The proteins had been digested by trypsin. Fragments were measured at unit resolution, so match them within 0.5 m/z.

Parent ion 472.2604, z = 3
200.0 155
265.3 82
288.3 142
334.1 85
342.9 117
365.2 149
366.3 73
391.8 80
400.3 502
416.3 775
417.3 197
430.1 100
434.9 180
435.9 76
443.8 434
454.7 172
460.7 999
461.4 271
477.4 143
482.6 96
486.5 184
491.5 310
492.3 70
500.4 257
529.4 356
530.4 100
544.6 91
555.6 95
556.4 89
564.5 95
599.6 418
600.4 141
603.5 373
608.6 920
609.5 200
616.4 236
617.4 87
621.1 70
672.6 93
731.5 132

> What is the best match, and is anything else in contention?
AQKLDQDSIQLR (prob. 99%)

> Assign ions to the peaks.
265.3: y4^2 | 288.3: y2 | 342.9: b6^2 | 400.3: b7^2 | 416.3: y3 | 417.3: y3 M+1 | 430.1: y7^2 | 434.9: b8-H2O^2 | 443.8: b8^2 | 491.5: b9-H2O^2 | 500.4: b9^2 | 529.4: y4 | 530.4: y4 M+1 | 544.6: y9^2 | 556.4: b5 | 564.5: b10^2 | 608.6: y10^2 | 616.4: y5 | 617.4: y5 M+1 | 621.1: b11^2 | 672.6: y11^2 | 731.5: y6

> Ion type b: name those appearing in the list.
b5, b6, b7, b8, b9, b10 and b11.

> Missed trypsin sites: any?
The peptide has 1, after K3.